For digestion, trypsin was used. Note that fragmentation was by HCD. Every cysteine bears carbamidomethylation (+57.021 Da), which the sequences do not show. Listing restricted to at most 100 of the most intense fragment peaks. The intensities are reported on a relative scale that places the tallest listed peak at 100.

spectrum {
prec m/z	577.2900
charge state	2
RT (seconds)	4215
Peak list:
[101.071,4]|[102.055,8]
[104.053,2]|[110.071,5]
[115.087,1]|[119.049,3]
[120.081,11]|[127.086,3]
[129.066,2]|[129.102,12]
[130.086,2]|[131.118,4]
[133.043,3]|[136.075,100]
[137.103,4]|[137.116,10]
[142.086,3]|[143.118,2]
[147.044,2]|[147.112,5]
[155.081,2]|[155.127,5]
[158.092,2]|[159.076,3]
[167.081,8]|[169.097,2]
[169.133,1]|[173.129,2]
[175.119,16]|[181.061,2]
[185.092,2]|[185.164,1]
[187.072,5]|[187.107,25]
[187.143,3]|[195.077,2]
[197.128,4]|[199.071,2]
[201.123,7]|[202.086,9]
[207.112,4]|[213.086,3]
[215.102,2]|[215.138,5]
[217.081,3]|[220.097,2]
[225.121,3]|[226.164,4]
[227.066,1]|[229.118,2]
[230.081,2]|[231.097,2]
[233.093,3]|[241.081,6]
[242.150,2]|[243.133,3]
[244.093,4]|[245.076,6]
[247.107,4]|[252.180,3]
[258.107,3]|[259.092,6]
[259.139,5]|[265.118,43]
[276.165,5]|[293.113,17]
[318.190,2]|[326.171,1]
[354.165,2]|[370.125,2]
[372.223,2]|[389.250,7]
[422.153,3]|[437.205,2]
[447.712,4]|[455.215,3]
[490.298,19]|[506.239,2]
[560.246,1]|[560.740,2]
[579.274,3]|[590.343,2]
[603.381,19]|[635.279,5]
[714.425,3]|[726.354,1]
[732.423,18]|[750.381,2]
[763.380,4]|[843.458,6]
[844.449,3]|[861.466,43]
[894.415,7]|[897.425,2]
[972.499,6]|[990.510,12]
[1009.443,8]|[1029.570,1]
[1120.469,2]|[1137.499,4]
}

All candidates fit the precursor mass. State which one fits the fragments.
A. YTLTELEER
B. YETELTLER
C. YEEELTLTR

Answer: C

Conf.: almost certain
Assigned peaks: imm E (102.055); imm Y (136.075); y1-NH3+ (158.092); y1+ (175.119); internal-LT-CO (187.143); internal-LT-H2O (197.128); internal-LT (215.138); internal-EL-H2O (225.121); internal-EE-CO (231.097); internal-EE-H2O (241.081); internal-EL (243.133); internal-EE (259.092); y2-NH3+ (259.139); a2+ (265.118); y2+ (276.165); b2+ (293.113); y3-NH3+ (372.223); y3+ (389.250); b3+ (422.153); y4+ (490.298); y5+ (603.381); y6+ (732.423); y7-H2O+ (843.458); y7+ (861.466); y8-H2O+ (972.499); y8+ (990.510)